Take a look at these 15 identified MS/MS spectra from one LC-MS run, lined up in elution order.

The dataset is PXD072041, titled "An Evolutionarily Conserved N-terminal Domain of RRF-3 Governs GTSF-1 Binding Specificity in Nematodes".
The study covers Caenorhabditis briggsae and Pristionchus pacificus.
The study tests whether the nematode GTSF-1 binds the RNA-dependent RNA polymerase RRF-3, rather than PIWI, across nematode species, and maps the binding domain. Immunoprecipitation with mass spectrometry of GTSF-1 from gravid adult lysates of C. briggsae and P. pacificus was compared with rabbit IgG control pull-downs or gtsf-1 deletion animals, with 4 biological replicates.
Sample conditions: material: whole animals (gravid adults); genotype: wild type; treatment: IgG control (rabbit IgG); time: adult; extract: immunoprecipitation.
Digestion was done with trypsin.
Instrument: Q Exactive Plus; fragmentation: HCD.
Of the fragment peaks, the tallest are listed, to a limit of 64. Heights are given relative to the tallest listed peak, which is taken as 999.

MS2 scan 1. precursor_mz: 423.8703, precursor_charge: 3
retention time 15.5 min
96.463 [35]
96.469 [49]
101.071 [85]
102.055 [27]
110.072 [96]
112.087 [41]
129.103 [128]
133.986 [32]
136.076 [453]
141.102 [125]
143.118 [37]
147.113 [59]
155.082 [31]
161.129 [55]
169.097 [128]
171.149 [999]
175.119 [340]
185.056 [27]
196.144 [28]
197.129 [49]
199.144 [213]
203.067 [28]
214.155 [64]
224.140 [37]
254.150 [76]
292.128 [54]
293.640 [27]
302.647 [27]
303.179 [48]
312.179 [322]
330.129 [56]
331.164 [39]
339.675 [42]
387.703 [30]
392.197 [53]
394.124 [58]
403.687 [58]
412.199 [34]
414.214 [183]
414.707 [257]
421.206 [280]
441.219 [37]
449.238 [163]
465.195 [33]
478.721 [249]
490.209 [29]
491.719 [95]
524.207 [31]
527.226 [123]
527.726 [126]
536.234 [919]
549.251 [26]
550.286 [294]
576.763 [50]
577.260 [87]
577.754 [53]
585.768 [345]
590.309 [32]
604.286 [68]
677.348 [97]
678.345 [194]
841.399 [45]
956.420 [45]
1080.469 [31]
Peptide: VVDDYQTHHR (very strong, 99%)
Interpreted peaks:
ion	m/z
y1	175.12
y2	312.18
y3	449.24
y4	550.29
y5	678.35
y5(2+)	339.68
y6(2+)	421.21
y7(2+)	478.72
y8(2+)	536.23
y9(2+)	585.77
b2	199.14
y5-NH3(2+)	331.16
y6-H2O(2+)	412.20
y8-H2O(2+)	527.23
y8-NH3(2+)	527.73
y9-H2O(2+)	576.76
y9-NH3(2+)	577.26
a2	171.15
internal-YQ	292.13
internal-VDD	330.13
internal-DDY	394.12
immonium Q	101.07
immonium H	110.07
immonium R-NH3	112.09
immonium Y	136.08

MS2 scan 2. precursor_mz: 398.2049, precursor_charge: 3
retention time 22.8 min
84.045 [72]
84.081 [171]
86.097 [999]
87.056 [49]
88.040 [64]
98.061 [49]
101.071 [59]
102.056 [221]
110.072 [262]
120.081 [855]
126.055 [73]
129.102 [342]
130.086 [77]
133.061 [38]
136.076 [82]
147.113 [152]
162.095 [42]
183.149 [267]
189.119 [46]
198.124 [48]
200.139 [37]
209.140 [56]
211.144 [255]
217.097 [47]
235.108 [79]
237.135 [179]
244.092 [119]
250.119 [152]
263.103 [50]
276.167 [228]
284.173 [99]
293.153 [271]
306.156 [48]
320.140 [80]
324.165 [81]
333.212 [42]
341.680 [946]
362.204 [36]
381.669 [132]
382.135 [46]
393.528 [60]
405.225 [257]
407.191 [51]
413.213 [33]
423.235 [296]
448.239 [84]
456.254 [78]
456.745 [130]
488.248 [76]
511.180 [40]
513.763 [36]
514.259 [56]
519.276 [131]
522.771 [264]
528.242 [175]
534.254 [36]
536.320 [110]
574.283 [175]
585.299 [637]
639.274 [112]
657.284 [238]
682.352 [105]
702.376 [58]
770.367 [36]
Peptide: HVSVLEDEHK (very strong, 99%)
Interpreted peaks:
ion	m/z
y1	147.11
y2	284.17
y3	413.21
y4	528.24
y5	657.28
y6	770.37
b2	237.14
b3	324.17
b4	423.24
b5	536.32
y1-H2O	129.10
y1-NH3	130.09
y5-H2O	639.27
y5-H2O(2+)	320.14
b3-H2O	306.16
b4-H2O	405.23
a2	209.14
internal-DEH	382.14
internal-EDEH	511.18
immonium E-H2O	84.05
immonium K-NH3	84.08
immonium L/I	86.10
immonium D	88.04
immonium E	102.06
immonium H	110.07

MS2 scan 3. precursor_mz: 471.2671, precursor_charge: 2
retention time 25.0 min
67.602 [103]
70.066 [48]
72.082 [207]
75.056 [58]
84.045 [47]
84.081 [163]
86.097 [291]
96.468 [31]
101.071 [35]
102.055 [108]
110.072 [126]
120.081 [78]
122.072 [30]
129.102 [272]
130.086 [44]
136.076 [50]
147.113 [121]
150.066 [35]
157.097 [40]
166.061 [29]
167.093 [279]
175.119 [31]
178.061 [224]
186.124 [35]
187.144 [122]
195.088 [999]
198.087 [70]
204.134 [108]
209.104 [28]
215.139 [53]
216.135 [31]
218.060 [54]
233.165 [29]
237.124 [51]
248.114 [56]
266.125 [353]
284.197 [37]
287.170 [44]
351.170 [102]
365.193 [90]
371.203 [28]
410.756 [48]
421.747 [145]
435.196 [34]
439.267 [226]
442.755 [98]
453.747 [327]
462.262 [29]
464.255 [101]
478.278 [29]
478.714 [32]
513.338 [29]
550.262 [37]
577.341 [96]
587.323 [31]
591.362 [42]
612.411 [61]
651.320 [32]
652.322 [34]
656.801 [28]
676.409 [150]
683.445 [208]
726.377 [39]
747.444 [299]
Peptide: GHAVILM(+15.99)GK (very strong, 99%)
Interpreted peaks:
ion	m/z
y1	147.11
y2	204.13
y3	351.17
y4	464.26
y5	577.34
y6	676.41
y7	747.44
y8(2+)	442.76
b2	195.09
b3	266.13
b4	365.19
b5	478.28
b6	591.36
y1-H2O	129.10
y1-NH3	130.09
y2-H2O	186.12
y3-CH4SO	287.17
y5-CH4SO	513.34
y6-CH4SO	612.41
y7-CH4SO	683.45
y8-CH4SO(2+)	410.76
b3-H2O	248.11
a2	167.09
precursor-CH4SO(2+)	439.27
precursor-H2O(2+)	462.26
internal-HA	209.10
internal-AVI	284.20
immonium V	72.08
immonium K-NH3	84.08
immonium L/I	86.10
immonium H	110.07

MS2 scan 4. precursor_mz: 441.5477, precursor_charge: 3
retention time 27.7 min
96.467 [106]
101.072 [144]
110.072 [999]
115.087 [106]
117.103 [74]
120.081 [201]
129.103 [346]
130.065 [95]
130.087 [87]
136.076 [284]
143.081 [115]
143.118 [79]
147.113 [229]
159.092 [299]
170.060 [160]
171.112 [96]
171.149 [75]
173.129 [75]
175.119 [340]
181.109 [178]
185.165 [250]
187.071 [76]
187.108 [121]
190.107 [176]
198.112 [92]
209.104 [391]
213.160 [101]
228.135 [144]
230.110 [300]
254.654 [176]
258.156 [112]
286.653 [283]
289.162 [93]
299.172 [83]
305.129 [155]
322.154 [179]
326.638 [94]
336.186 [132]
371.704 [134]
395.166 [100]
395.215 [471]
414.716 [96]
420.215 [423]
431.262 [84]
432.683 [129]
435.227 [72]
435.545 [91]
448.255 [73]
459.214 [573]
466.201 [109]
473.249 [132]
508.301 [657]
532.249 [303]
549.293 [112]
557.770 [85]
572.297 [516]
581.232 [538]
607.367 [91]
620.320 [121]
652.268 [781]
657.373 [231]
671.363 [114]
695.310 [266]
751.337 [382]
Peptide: HAADADAVIHM(+15.99)R (very strong, 99%)
Interpreted peaks:
ion	m/z
y1	175.12
y2	322.15
y3	459.21
y3(2+)	230.11
y4	572.30
y4(2+)	286.65
y5	671.36
y5(2+)	336.19
y6(2+)	371.70
y10(2+)	557.77
b2	209.10
b4	395.17
b5	466.20
b6	581.23
b7	652.27
b7(2+)	326.64
b8	751.34
y2-CH4SO	258.16
y2-NH3	305.13
y3-CH4SO	395.22
y3-CH4SO(2+)	198.11
y4-CH4SO	508.30
y4-CH4SO(2+)	254.65
y5-CH4SO	607.37
y7-H2O(2+)	420.22
a2	181.11
precursor-H2O(3+)	435.55
internal-AA-CO	115.09
internal-AA	143.08
internal-AV-CO	143.12
internal-AV	171.11
internal-VI-CO	185.17
internal-AD	187.07
internal-VI	213.16
immonium H	110.07

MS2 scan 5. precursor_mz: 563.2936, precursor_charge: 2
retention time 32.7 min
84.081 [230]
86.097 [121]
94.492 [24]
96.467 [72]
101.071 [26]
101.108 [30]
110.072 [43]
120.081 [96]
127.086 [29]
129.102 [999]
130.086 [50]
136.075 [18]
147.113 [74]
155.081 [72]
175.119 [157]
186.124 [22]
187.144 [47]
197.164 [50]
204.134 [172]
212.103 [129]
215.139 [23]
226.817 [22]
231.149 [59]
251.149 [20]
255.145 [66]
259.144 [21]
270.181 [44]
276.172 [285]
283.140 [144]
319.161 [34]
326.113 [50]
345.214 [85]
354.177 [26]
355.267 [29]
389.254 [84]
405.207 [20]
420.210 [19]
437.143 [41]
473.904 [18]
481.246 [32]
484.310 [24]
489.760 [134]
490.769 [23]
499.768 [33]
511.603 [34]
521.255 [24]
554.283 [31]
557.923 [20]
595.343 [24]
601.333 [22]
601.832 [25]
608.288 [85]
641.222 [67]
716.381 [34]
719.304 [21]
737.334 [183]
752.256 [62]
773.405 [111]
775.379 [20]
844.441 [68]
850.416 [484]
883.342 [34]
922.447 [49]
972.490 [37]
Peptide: FKIESTTDGK (very strong, 99%)
Interpreted peaks:
ion	m/z
y1	147.11
y2	204.13
y3	319.16
y4	420.21
y5	521.26
y6	608.29
y7	737.33
y8	850.42
y9(2+)	489.76
b2	276.17
b3	389.25
b8	922.45
y1-H2O	129.10
y1-NH3	130.09
y2-H2O	186.12
y9-NH3(2+)	481.25
b2-NH3	259.14
precursor-H2O(2+)	554.28
immonium K-NH3	84.08
immonium L/I	86.10
immonium K	101.11
immonium F	120.08

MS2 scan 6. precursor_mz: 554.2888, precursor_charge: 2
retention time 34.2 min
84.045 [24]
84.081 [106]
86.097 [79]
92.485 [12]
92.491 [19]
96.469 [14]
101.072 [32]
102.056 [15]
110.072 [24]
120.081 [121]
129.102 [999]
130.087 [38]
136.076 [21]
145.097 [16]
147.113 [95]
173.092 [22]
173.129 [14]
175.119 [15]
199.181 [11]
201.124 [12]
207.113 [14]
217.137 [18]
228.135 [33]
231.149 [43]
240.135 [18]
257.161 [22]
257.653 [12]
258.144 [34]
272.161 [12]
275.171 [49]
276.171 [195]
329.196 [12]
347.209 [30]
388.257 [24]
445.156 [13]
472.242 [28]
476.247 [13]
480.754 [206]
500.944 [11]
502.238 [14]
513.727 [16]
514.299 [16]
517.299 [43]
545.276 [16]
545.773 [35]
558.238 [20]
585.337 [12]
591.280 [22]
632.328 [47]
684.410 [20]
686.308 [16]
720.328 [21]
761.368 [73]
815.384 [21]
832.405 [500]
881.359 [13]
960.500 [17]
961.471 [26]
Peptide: FKAEDELQK (very strong, 99%)
Interpreted peaks:
ion	m/z
y1	147.11
y2	275.17
y3	388.26
y4	517.30
y5	632.33
y6	761.37
y7	832.41
y8	960.50
y8(2+)	480.75
b2	276.17
b3	347.21
b4	476.25
b5	591.28
b6	720.33
b8	961.47
y1-H2O	129.10
y1-NH3	130.09
y2-H2O	257.16
y2-NH3	258.14
y8-NH3(2+)	472.24
b3-H2O	329.20
precursor-NH3(2+)	545.77
internal-AEDE	445.16
immonium E-H2O	84.05
immonium K-NH3	84.08
immonium L/I	86.10
immonium Q	101.07
immonium E	102.06
immonium F	120.08

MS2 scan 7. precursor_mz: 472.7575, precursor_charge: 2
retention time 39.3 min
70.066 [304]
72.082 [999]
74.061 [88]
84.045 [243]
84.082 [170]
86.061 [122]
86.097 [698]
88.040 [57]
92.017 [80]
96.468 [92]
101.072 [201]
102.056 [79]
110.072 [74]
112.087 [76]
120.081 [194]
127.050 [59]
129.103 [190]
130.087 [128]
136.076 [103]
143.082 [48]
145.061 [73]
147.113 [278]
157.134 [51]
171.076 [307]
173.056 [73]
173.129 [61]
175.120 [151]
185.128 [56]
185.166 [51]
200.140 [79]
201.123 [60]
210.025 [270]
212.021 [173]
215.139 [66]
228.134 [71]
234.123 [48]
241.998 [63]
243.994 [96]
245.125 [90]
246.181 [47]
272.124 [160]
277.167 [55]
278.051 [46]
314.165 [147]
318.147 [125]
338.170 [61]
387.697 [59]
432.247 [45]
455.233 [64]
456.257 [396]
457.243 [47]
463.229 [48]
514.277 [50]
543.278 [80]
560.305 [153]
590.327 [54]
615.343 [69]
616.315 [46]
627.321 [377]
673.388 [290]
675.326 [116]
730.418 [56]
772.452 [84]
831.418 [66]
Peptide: GDVLQEGVK (very strong, 99%)
Interpreted peaks:
ion	m/z
y1	147.11
y2	246.18
y4	432.25
y5	560.31
y6	673.39
y7	772.45
b2	173.06
b3	272.12
y1-H2O	129.10
y1-NH3	130.09
y5-NH3	543.28
a2	145.06
immonium V	72.08
immonium E-H2O	84.05
immonium K-NH3	84.08
immonium L/I	86.10
immonium D	88.04
immonium Q	101.07
immonium E	102.06

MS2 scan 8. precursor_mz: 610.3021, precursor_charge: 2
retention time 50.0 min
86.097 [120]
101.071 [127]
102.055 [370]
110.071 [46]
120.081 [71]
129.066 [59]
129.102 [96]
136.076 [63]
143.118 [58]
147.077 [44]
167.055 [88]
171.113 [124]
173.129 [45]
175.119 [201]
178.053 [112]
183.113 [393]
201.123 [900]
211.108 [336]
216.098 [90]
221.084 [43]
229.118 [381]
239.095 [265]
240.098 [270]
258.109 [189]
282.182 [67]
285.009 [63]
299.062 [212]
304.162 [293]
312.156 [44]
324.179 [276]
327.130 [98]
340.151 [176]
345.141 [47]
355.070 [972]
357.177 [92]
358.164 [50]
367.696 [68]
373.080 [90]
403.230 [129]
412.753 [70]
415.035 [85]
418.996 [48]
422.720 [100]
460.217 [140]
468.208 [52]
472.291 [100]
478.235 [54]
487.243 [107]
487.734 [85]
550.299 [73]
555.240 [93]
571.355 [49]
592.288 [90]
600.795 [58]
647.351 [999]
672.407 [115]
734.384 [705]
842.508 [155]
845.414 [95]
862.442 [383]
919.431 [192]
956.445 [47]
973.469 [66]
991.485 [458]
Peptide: EVEQSPFVER (very strong, 99%)
Interpreted peaks:
ion	m/z
y1	175.12
y2	304.16
y3	403.23
y4	550.30
y5	647.35
y5(2+)	324.18
y6	734.38
y6(2+)	367.70
y7	862.44
y8	991.49
b2	229.12
b3	358.16
y7-NH3	845.41
y7-H2O(2+)	422.72
y8-H2O	973.47
y8-H2O(2+)	487.24
y8-NH3(2+)	487.73
b2-H2O	211.11
b3-H2O	340.15
b4-H2O	468.21
b5-H2O	555.24
a1	102.06
a2	201.12
internal-QS	216.10
internal-EQ-H2O	240.10
internal-EQ	258.11
internal-EQS-H2O	327.13
internal-EQS	345.14
internal-VEQ	357.18
internal-QSPF	460.22
immonium Q	101.07
immonium F	120.08

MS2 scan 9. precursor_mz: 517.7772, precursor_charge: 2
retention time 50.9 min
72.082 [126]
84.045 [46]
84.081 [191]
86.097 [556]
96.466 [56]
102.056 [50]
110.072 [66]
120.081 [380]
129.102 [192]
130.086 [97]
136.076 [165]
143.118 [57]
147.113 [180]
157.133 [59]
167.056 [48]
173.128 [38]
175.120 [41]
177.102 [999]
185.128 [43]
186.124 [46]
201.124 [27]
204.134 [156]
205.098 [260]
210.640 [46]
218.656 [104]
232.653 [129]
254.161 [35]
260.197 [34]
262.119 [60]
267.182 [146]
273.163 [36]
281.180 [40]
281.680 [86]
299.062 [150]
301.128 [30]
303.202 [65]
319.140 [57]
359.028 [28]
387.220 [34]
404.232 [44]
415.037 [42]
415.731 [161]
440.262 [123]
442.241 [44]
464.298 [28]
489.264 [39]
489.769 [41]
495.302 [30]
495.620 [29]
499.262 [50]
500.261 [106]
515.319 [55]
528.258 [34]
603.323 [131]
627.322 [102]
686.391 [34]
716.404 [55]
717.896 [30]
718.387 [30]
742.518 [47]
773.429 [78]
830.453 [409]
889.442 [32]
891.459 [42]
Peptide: GFGGIYHVGK (very strong, 99%)
Interpreted peaks:
ion	m/z
y1	147.11
y2	204.13
y3	303.20
y4	440.26
y5	603.32
y6	716.40
y7	773.43
y7(2+)	387.22
y8	830.45
y8(2+)	415.73
y9(2+)	489.26
b2	205.10
b3	262.12
b4	319.14
y1-H2O	129.10
y1-NH3	130.09
y2-H2O	186.12
b4-H2O	301.13
a2	177.10
immonium V	72.08
immonium K-NH3	84.08
immonium L/I	86.10
immonium H	110.07
immonium F	120.08
immonium Y	136.08
y9(2+) 13C	489.77

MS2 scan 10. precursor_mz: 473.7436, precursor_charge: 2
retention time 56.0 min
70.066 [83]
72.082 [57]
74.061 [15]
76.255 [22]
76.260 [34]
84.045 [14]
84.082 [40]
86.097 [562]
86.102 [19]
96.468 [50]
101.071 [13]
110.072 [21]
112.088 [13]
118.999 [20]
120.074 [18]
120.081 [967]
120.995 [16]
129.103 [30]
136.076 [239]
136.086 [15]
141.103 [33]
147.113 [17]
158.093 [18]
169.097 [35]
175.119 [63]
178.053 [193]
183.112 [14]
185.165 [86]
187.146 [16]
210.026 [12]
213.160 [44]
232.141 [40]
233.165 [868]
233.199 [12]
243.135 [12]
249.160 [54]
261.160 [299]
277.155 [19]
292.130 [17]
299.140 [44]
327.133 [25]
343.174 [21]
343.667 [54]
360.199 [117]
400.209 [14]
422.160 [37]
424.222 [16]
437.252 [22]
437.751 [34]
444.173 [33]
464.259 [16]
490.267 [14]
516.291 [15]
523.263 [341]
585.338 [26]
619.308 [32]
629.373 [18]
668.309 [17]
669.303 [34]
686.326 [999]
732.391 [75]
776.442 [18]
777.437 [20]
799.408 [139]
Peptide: FLYYQGR (very strong, 99%)
Interpreted peaks:
ion	m/z
y1	175.12
y2	232.14
y3	360.20
y4	523.26
y5	686.33
y5(2+)	343.67
y6	799.41
y6(2+)	400.21
b2	261.16
b3	424.22
y1-NH3	158.09
y3-NH3	343.17
y5-NH3	669.30
a2	233.17
internal-LY-CO	249.16
internal-LY	277.16
internal-YQ	292.13
internal-YY-CO	299.14
internal-YY	327.13
immonium Q-NH3	84.05
immonium L/I	86.10
immonium Q	101.07
immonium R-NH3	112.09
immonium F	120.08
immonium Y	136.08

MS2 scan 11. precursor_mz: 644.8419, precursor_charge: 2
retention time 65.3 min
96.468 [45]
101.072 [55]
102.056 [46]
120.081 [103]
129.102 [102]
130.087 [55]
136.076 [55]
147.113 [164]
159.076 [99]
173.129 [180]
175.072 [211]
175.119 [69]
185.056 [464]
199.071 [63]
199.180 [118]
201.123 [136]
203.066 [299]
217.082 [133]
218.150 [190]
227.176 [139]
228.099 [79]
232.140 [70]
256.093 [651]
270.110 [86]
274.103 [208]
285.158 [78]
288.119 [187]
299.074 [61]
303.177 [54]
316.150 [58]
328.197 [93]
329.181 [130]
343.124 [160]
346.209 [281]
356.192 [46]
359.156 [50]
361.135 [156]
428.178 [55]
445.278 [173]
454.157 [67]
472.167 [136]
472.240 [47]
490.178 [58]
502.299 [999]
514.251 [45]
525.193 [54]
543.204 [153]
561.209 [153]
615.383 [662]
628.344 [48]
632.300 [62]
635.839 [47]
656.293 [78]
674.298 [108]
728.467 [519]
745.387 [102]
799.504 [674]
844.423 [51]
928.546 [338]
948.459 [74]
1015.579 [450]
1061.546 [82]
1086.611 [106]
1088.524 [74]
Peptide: DSASEALLGVQAK (very strong, 99%)
Interpreted peaks:
ion	m/z
y1	147.11
y2	218.15
y3	346.21
y4	445.28
y5	502.30
y6	615.38
y7	728.47
y8	799.50
y9	928.55
y10	1015.58
y11	1086.61
b2	203.07
b3	274.10
b4	361.14
b5	490.18
b7	674.30
y1-H2O	129.10
y1-NH3	130.09
y2-NH3	201.12
y3-H2O	328.20
y3-NH3	329.18
b2-H2O	185.06
b3-H2O	256.09
b4-H2O	343.12
b5-H2O	472.17
b6-H2O	543.20
b7-H2O	656.29
a2	175.07
precursor-H2O(2+)	635.84
internal-SA	159.08
internal-SE-H2O	199.07
internal-LL-CO	199.18
internal-SE	217.08
internal-LL	227.18
internal-ASE-H2O	270.11
internal-GVQ	285.16
internal-ASE	288.12
internal-GVQA	356.19
internal-ASEA	359.16
immonium Q	101.07
immonium E	102.06

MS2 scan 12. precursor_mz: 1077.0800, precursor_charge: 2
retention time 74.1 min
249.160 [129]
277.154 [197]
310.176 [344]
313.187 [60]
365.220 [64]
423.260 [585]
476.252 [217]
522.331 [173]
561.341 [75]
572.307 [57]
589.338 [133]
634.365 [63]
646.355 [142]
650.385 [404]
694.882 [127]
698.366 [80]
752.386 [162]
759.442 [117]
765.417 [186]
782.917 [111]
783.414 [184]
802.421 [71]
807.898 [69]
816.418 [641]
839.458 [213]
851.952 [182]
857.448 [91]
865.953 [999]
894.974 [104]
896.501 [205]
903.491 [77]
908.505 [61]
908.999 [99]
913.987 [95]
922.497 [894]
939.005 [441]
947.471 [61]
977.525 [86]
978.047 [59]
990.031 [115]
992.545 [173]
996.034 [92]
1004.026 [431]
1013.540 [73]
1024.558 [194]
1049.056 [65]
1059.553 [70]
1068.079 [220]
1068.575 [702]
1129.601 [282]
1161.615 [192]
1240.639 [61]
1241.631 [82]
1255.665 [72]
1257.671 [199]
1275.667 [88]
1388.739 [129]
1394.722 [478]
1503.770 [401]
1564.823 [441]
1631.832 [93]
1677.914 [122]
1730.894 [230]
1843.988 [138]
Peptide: YLAQIGIHQHNIDQVLYK (very strong, 99%)
Interpreted peaks:
ion	m/z
y2	310.18
y3	423.26
y4	522.33
y5	650.39
y6	765.42
y8	992.55
y9	1129.60
y10	1257.67
y11	1394.72
y13	1564.82
y13(2+)	782.92
y14	1677.91
y14(2+)	839.46
y15(2+)	903.49
y16(2+)	939.01
b2	277.15
b4	476.25
b5	589.34
b6	646.36
b7	759.44
b8	896.50
b9	1024.56
b10	1161.62
b11	1275.67
b12	1388.74
b12(2+)	694.88
b13	1503.77
b13(2+)	752.39
b14	1631.83
b14(2+)	816.42
b15	1730.89
b15(2+)	865.95
b16	1843.99
b16(2+)	922.50
b17(2+)	1004.03
y10-NH3	1240.64
y15-NH3(2+)	894.97
b5-NH3	572.31
b14-NH3(2+)	807.90
b15-NH3(2+)	857.45
b16-NH3(2+)	913.99
a2	249.16
a5	561.34
precursor-H2O(2+)	1068.08
precursor-NH3(2+)	1068.58
internal-LAQ	313.19
y13(2+) 13C	783.41

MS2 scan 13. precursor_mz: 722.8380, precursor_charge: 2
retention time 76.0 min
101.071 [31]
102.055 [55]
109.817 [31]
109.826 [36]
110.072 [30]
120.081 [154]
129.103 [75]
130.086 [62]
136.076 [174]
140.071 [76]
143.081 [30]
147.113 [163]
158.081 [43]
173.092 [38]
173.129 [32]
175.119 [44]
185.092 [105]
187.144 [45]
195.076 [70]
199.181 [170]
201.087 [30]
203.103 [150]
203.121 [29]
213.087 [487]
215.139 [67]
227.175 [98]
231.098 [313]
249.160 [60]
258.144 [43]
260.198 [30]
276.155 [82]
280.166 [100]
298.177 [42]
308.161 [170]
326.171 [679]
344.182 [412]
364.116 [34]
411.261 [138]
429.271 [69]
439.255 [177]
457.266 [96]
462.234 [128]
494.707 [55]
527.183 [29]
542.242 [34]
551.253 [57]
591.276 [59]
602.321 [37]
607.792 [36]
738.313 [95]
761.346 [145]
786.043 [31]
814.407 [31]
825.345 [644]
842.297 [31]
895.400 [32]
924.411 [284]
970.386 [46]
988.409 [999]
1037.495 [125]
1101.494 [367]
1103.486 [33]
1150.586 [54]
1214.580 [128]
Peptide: ETLLYSM(+15.99)EWEK (very strong, 99%)
Interpreted peaks:
ion	m/z
y1	147.11
y2	276.16
y3	462.23
y4	591.28
y5	738.31
y6	825.35
y7	988.41
y7(2+)	494.71
y8	1101.49
y8(2+)	551.25
y9	1214.58
y9(2+)	607.79
b2	231.10
b3	344.18
b4	457.27
y1-H2O	129.10
y1-NH3	130.09
y2-H2O	258.14
y6-CH4SO	761.35
y7-CH4SO	924.41
y8-CH4SO	1037.50
y8-H2O(2+)	542.24
y9-CH4SO	1150.59
b2-H2O	213.09
b3-H2O	326.17
b4-H2O	439.26
b5-H2O	602.32
a1	102.06
a2	203.10
a4	429.27
internal-TL-CO	187.14
internal-LL-CO	199.18
internal-TL	215.14
internal-LL	227.18
internal-SM(+15.99)E	364.12
internal-YSM(+15.99)E	527.18
immonium Y	136.08

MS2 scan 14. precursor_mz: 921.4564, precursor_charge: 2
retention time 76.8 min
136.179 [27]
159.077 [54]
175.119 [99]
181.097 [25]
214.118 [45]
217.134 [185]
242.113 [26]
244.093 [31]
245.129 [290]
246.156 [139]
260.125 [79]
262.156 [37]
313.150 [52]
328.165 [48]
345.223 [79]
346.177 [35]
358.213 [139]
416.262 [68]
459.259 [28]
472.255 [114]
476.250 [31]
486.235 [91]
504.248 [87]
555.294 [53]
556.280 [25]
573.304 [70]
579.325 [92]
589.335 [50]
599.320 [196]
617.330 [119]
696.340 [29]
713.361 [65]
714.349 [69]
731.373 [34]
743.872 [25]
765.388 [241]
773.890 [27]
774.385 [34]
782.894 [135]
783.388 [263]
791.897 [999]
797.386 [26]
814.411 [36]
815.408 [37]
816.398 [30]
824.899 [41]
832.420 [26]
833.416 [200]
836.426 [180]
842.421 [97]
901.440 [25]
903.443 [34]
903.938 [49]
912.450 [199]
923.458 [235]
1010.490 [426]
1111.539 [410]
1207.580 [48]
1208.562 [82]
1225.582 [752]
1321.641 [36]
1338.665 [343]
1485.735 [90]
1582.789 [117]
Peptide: TGTPFLNTSSAGEYAVAR (very strong, 99%)
Interpreted peaks:
ion	m/z
y1	175.12
y2	246.16
y3	345.22
y4	416.26
y5	579.33
y7	765.39
y8	836.43
y9	923.46
y10	1010.49
y11	1111.54
y12	1225.58
y13	1338.67
y14	1485.74
y15	1582.79
y15(2+)	791.90
y16(2+)	842.42
b2	159.08
b3	260.13
b5	504.25
b6	617.33
b7	731.37
b8	832.42
y12-H2O	1207.58
y12-NH3	1208.56
y13-NH3	1321.64
y15-H2O(2+)	782.89
y15-NH3(2+)	783.39
y16-H2O(2+)	833.42
b3-H2O	242.11
b5-H2O	486.24
b6-H2O	599.32
b7-H2O	713.36
b7-NH3	714.35
b8-H2O	814.41
b9-H2O	901.44
a5	476.25
a6	589.34
precursor-H2O(2+)	912.45
internal-PF-CO	217.13
internal-PF	245.13
internal-TPF-H2O	328.17
internal-TPF	346.18
internal-PFL	358.21
internal-TPFL	459.26
internal-PFLN	472.26
internal-PFLNT	573.30
b8-H2O 13C	815.41

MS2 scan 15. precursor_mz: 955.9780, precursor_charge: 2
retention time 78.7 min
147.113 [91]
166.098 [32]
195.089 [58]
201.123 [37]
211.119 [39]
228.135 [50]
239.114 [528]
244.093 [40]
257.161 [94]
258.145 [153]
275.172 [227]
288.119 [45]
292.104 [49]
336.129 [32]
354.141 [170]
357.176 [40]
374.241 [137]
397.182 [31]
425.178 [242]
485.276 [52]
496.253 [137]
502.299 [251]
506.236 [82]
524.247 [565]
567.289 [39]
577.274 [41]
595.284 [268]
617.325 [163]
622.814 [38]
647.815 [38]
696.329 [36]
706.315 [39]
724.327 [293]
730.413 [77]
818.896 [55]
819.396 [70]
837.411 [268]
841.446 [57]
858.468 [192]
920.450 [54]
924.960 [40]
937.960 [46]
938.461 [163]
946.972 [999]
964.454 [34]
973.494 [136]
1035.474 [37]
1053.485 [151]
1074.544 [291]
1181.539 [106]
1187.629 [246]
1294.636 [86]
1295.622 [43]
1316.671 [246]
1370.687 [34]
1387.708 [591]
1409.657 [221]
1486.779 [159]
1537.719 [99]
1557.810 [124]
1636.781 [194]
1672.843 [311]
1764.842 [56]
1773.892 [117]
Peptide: HTDAVAELTDQLDQVQK (very strong, 99%)
Interpreted peaks:
ion	m/z
y1	147.11
y2	275.17
y3	374.24
y4	502.30
y5	617.33
y6	730.41
y7	858.47
y8	973.49
y9	1074.54
y10	1187.63
y11	1316.67
y12	1387.71
y13	1486.78
y14	1557.81
y15	1672.84
y16	1773.89
b2	239.11
b3	354.14
b4	425.18
b5	524.25
b6	595.28
b7	724.33
b8	837.41
b9	938.46
b10	1053.49
b11	1181.54
b12	1294.64
b12(2+)	647.82
b13	1409.66
b14	1537.72
b15	1636.78
b15(2+)	818.90
b16	1764.84
y2-H2O	257.16
y2-NH3	258.15
y4-NH3	485.28
y7-NH3	841.45
y12-NH3	1370.69
b3-H2O	336.13
b5-H2O	506.24
b6-H2O	577.27
b7-H2O	706.32
b8-H2O	819.40
b9-H2O	920.45
b10-H2O	1035.47
b13-H2O(2+)	696.33
a2	211.12
a4	397.18
a5	496.25
a6	567.29
precursor-H2O(2+)	946.97
internal-QV	228.14
internal-DQ	244.09
internal-TDA	288.12
internal-DQL	357.18